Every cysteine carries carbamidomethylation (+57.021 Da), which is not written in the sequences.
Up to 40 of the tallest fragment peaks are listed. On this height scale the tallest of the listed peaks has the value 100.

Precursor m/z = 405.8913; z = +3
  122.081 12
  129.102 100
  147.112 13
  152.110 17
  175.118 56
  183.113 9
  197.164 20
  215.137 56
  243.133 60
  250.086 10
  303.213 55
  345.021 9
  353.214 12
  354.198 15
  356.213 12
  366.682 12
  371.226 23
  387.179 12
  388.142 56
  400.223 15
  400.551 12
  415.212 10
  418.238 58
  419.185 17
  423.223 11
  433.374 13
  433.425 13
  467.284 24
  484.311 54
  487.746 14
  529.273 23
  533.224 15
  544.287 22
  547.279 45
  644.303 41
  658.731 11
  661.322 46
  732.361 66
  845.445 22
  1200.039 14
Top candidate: KLEIANEDRK
P(correct): 99%
Theoretical neutral mass: 1214.6619 Da
Bonds covered: 9 of 9
Protein match: Coiled-coil domain-containing protein 89 (CCDC89, Q8N998)
Measured neutral mass: 1214.652 Da
Residues the ladder does not order: none
Assigned peaks:
mz,ion
129.102,y1-18
147.112,y1
152.110,y2(2+)
215.137,int. LE-28
243.133,int. LE
303.213,y2
353.214,b3-18
354.198,b3-17
356.213,int. LEI
366.682,y6(2+)
371.226,b3
400.223,precursor-17(3+)
418.238,y3
423.223,y7(2+)
467.284,b4-17
484.311,b4
487.746,y8(2+)
529.273,y4-18
544.287,y9(2+)
547.279,y4
644.303,y5-17
661.322,y5
732.361,y6
845.445,y7

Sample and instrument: The sample was obtained from Homo sapiens. Precursor fragmentation: HCD.